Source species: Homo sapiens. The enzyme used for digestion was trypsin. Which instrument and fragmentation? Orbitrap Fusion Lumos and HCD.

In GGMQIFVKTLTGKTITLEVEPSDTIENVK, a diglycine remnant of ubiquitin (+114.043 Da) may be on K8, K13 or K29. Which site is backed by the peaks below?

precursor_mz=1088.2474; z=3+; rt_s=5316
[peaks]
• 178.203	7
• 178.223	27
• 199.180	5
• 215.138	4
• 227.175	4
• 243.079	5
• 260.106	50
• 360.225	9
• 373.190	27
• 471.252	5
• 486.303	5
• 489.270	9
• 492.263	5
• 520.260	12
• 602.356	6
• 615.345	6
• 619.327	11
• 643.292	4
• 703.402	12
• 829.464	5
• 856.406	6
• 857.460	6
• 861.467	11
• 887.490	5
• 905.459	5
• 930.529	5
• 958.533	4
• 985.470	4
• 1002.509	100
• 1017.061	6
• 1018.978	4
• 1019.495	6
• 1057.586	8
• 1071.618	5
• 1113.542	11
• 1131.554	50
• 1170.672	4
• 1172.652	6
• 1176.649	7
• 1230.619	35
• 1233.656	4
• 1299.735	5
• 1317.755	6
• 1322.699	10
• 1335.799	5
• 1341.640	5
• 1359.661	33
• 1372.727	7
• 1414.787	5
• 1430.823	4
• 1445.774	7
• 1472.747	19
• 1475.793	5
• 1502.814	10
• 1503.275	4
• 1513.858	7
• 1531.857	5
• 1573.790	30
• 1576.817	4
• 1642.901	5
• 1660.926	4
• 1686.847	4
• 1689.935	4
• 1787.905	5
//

The evidence from b8 at 861.467, b11 at 1176.649 and b12 at 1233.656 fits K13 and not K8. Ion evidence (y9 at 1002.509, y10 at 1131.554 and y11 at 1230.619) fits K13, not K29. Site = K13; peptide = GGMQIFVKTLTGK[GG]TITLEVEPSDTIENVK.

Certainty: very high, 99%
Marked peaks: 360.225 y3; 489.270 y4; 602.356 y5; 703.402 y6; 905.459 y8; 1002.509 y9; 1131.554 y10; 1230.619 y11; 1359.661 y12; 1472.747 y13; 1573.790 y14; 1686.847 y15; 1787.905 y16; 861.467 b8; 1176.649 b11; 1233.656 b12; 1475.793 b13; 1689.935 b15; 1017.061 b18²⁺; 471.252 y4-H2O; 985.470 y9-NH3; 1113.542 y10-H2O; 1341.640 y12-H2O; 1057.586 b10-H2O; 887.490 b16-NH3²⁺; 1322.699 b24-NH3²⁺; 215.138 internal TL; 260.106 internal MQ; 373.190 internal MQI; 520.260 internal MQIF; 643.292 internal PSDTIE